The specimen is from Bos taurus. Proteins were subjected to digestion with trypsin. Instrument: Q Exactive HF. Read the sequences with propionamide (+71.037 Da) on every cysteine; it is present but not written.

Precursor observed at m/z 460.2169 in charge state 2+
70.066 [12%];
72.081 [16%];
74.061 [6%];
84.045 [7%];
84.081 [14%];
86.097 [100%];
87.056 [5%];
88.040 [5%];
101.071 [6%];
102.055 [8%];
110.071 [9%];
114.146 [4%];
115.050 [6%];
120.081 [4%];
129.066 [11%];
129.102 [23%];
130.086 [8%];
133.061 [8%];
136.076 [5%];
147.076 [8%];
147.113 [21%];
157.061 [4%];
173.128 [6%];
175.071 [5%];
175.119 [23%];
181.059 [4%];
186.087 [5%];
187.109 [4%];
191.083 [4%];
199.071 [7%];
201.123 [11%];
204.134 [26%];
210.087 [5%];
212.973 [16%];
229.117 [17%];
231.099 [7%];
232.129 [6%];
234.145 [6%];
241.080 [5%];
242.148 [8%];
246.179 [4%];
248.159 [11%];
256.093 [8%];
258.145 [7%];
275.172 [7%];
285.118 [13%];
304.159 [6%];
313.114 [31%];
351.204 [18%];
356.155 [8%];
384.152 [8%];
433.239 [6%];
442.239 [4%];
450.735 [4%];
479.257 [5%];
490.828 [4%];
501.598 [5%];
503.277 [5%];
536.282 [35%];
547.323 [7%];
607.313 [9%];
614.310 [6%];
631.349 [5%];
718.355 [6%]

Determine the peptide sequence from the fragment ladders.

The uncharged mass of the precursor at m/z 460.2169 (2+) is 918.419 Da.

y series, C-terminal end first, starting from the mass of water plus a proton (19.018):
y1 147.113: +128.095 = K
y2 204.134: +57.021 = G
y3 351.204: +147.070 = F
y4 479.257: +128.053 = Q
y5 536.282: +57.025 = G
y6 607.313: +71.031 = A
The last y ion falls 312.11 short of MH+, which corresponds to an unresolved gap

In the b series, reading runs from the N-terminus and begins at a proton (1.007):
b 199.071: +198.064 = an unresolved gap
b 256.093: +57.022 = G
b 313.114: +57.021 = G
b 384.152: +71.038 = A

Combined: (198.064 Da)GGAGQFGK. These steps give only the mass of each gap.

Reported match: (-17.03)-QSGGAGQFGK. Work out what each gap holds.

198.064: (-17.03)-QS, 198.064 by calculation
Whole peptide: calculated 918.420 Da, measured 918.419.

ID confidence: 0.99
Marked peaks:
m/z 536.282: y5
m/z 313.114: b4
m/z 204.134: y2
m/z 129.102: y1-H2O
m/z 147.113: y1
m/z 351.204: y3
m/z 84.081: immonium K-NH3
m/z 285.118: a4
m/z 607.313: y6
m/z 256.093: b3
m/z 356.155: a5
m/z 384.152: b5
m/z 130.086: y1-NH3
m/z 199.071: b2
m/z 84.045: a1
m/z 304.159: y6^2
m/z 101.071: immonium Q
m/z 479.257: y4
m/z 186.087: internal-GGA
m/z 120.081: immonium F
m/z 187.109: y2-NH3
m/z 181.059: b2-H2O